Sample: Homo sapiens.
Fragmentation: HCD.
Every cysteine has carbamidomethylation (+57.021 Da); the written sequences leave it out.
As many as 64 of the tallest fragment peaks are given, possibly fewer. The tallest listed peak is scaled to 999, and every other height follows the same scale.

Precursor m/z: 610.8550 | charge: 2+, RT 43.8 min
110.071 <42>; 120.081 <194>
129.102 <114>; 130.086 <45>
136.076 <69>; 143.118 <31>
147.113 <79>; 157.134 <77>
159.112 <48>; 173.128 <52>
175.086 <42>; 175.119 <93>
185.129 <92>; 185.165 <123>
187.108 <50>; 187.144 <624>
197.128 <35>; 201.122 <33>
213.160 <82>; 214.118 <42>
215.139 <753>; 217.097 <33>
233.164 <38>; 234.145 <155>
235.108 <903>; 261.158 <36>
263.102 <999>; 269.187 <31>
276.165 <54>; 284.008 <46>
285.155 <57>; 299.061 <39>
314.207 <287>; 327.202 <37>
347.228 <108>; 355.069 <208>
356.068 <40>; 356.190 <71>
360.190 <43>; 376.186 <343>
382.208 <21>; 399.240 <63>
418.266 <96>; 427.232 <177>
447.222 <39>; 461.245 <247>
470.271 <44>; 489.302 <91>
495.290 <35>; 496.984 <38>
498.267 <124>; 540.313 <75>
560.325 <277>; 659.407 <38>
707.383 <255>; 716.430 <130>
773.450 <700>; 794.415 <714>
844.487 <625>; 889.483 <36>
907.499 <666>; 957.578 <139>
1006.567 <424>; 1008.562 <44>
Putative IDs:
1. TLVLSFVGQTR, 0.99
Mods: none | Chemical formula: C55H93N15O16 | Monoisotopic mass: 1219.6925 Da | Mass error: +2.4 ppm | From protein: DNA damage-binding protein 1 (DDB1, Q16531) | Residues: 424-434 | Measured neutral mass: 1219.695 Da | Residues whose order the peaks leave open: T1-L2, F6-V7, G8-Q9
Ion assignments: imm F (120.08) | int LS-CO (173.13) | y1 (175.12) | int LV-CO (185.17) | a2 (187.14) | b2-H2O (197.13) | int LS (201.12) | int LV (213.16) | b2 (215.14) | int SF-H2O (217.10) | int SF (235.11) | y2 (276.17) | int VGQ (285.16) | b3 (314.21) | y4 (461.25) | y6 (707.38) | y7 (794.42) | y8-H2O (889.48) | y8 (907.50) | y9 (1006.57)